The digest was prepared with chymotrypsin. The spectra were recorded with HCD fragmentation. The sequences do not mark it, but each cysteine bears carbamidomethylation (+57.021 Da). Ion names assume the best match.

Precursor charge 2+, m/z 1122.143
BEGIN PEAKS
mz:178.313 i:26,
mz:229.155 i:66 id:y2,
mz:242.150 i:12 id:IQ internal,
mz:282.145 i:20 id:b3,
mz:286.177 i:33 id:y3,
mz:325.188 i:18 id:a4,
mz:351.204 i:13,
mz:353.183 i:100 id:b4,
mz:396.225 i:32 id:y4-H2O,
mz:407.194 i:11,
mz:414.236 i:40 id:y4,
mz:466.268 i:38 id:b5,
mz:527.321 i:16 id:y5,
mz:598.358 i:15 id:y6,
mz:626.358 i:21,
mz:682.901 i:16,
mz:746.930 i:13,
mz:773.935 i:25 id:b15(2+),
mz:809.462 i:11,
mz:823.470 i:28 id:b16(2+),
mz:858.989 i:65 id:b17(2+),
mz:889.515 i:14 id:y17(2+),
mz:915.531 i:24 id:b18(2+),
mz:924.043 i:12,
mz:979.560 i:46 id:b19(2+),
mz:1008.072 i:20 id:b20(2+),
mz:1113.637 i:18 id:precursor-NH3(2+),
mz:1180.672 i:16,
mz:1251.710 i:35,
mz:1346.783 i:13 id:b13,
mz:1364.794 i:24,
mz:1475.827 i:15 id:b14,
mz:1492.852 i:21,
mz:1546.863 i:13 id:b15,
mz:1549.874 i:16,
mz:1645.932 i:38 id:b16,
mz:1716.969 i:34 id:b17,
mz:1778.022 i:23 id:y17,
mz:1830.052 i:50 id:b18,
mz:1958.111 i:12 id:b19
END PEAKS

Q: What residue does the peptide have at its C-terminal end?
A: That is leucine or isoleucine (L/I).

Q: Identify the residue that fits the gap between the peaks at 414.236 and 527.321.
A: The spacing comes out at 113.085. That corresponds to leucine or isoleucine (L/I), residue mass 113.084.

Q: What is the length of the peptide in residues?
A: Number of residues: 22.

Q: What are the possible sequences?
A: [-17.0265]-QVAALPKGSRIEIEAVAIQGPL
Certainty: 99%
Not ruled out: none found

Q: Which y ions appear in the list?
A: y2, y3, y4, y5, y6 and y17.

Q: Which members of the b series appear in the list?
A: b3, b4, b5, b13, b14, b15, b16, b17, b18, b19 and b20.

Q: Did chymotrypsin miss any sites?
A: Count: 0.

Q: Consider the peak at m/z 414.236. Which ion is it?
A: m/z 414.236 = y4; the last 4 residues (QGPL), charge 1+.